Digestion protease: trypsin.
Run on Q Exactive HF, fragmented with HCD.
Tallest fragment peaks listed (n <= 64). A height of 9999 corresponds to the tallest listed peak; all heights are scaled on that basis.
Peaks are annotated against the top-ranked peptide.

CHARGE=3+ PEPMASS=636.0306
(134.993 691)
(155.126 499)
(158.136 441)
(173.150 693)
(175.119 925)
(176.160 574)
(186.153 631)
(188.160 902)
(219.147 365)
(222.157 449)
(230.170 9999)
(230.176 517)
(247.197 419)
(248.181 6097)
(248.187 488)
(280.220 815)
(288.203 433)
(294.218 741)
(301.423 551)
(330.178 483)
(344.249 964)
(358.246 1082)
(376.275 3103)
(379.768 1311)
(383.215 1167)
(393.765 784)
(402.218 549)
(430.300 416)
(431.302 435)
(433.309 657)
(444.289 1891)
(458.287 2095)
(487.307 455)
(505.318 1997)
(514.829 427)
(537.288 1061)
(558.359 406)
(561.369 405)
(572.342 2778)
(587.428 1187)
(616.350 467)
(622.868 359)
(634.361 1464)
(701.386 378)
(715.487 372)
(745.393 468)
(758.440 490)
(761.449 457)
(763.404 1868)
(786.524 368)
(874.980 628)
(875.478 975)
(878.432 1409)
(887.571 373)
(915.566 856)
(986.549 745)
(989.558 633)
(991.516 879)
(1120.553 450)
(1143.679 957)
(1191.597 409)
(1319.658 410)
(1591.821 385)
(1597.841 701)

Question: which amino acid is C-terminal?
The residue is lysine (K).

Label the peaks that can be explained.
{"whole tag": 230.170, "b1++": 294.218, "b2++": 358.246, "y1": 376.275, "b3++": 393.765, "b4++": 458.287, "y2-H2O": 487.307, "y2": 505.318, "b5++": 514.829, "b6++": 572.342, "b1": 587.428, "y3-H2O": 616.350, "y3": 634.361, "b8++": 701.386, "b2": 715.487, "y4-H2O": 745.393, "y4": 763.404, "b3": 786.524, "y5": 878.432, "a4": 887.571, "b4": 915.566, "y6": 991.516, "y7": 1120.553, "b6": 1143.679, "y8": 1191.597, "y9": 1319.658}

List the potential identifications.
(+229.16)-K(+229.16)QAELDEEEK(+229.16)
Posterior probability: 0.99

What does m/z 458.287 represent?
The peak at m/z 458.287 is the ion b4++, which here means the first 4 residues (KQAE), charge 2+.

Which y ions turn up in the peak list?
y1, y2, y3, y4, y5, y6, y7, y8 and y9.